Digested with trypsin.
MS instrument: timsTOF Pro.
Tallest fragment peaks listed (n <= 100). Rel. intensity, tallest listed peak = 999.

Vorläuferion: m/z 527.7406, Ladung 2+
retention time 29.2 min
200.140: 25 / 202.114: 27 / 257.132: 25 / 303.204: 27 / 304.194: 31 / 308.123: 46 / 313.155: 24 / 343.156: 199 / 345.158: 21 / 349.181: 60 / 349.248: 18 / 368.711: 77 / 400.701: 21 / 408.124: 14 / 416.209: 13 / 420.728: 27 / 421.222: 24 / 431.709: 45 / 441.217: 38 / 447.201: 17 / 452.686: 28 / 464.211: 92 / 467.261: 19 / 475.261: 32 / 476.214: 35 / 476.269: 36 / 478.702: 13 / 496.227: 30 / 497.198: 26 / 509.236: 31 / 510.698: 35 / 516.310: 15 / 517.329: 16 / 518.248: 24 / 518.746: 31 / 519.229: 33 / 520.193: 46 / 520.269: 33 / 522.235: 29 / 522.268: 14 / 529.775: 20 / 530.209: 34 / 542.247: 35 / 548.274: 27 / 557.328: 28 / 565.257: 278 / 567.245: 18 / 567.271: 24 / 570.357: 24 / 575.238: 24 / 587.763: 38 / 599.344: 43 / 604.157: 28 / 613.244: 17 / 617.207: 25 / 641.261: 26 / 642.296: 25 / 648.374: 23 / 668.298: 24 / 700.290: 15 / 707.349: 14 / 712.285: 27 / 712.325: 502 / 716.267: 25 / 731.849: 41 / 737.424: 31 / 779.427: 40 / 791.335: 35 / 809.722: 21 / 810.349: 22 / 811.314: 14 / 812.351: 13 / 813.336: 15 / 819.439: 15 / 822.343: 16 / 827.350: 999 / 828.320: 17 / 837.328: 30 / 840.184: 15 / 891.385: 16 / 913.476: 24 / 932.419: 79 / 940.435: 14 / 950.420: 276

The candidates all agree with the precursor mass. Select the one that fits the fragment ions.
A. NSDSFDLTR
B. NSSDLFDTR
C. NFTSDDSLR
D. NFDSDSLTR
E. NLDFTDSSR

Candidate E.

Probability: 0.99
Marked peaks: [(200.140, "a2"), (343.156, "b3"), (349.181, "y3"), (464.211, "y4"), (519.229, "parent-17^2+"), (565.257, "y5"), (712.325, "y6"), (827.350, "y7"), (940.435, "y8")]